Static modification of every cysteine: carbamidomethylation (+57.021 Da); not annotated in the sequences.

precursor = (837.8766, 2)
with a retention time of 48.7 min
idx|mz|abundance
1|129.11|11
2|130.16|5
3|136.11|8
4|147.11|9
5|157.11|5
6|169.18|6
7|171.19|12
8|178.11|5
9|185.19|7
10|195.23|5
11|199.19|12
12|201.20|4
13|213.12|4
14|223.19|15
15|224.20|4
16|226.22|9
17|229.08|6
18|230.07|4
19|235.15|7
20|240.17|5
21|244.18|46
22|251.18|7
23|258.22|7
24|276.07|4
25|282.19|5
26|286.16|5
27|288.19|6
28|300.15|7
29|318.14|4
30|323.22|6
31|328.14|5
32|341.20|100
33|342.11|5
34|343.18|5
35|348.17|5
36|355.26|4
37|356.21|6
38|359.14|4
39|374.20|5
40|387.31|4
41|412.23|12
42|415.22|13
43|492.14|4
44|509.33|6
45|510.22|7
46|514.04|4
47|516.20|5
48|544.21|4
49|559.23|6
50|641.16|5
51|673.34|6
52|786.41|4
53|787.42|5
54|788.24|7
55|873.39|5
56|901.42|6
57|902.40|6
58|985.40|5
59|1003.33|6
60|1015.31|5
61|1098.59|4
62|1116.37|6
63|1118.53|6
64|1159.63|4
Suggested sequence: TPSDDEEDNLFAPPK (confidence 0.99)
Modifications: none | Precursor mass error: -2.0 ppm | Share of listed intensity explained: 53% | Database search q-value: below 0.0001 | Residues the ladder does not order: none
Labelled peaks:
341.20 → y3
244.18 → y2
412.23 → y4
199.19 → b2
171.19 → a2
129.11 → y1-H2O
147.11 → y1
226.22 → y2-H2O
258.22 → a3
559.23 → y5
901.42 → y8
323.22 → y3-H2O
1116.37 → b10
1003.33 → b9
787.42 → y14^2
516.20 → b5
985.40 → b9-H2O
286.16 → b3
786.41 → y7
1159.63 → y10

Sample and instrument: Sample: Homo sapiens. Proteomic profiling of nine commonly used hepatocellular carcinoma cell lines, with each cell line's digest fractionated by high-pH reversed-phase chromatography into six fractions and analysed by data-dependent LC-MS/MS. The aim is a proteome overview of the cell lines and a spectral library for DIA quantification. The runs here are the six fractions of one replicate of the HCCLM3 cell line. Sample details: run type: fraction series; strain: HCCLM3; material: cultured cells; health: hepatocellular carcinoma; medium: DMEM with 10% fetal bovine serum; extract: whole-cell lysate tryptic peptides, high-pH reversed-phase fractionated; fraction: 1. Proteins were proteolysed with trypsin. Acquired on Q Exactive HF with HCD. Fragment masses are of low resolution, good to about 0.5 m/z.